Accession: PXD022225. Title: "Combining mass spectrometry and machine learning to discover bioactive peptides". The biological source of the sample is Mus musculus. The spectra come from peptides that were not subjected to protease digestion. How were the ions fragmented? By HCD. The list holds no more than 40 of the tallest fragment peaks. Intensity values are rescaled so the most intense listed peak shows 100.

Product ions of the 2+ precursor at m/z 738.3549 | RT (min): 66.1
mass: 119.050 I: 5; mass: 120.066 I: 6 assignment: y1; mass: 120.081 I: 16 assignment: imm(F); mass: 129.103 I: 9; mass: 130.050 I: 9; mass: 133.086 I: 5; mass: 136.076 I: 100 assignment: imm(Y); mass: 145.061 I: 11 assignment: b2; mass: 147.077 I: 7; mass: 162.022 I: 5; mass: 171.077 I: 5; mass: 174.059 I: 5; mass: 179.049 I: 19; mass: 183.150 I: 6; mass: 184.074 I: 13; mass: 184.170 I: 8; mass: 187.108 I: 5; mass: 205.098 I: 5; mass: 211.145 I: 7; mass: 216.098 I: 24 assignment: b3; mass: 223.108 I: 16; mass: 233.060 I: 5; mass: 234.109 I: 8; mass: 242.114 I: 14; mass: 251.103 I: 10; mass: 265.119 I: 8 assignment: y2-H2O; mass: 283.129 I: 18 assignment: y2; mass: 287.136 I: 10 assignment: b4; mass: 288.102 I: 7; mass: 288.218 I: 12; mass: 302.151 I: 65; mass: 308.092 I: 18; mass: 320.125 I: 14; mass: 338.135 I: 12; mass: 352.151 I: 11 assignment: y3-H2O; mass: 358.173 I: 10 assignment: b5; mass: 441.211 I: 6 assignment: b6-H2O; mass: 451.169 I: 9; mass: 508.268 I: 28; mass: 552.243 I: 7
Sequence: SGAAATQSLFTASYT
Confidence in the match: high, 90%
Modified residues: none | Elemental formula: C64H98N16O24 | Explained intensity: 39% | Cleavages seen: 6 of 14 | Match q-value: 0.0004 | Protein: Fructose-bisphosphate aldolase B (Aldob, Q91Y97) | Protein's organism: Mus musculus | Residues the ladder does not order: S1-G2, T6-S13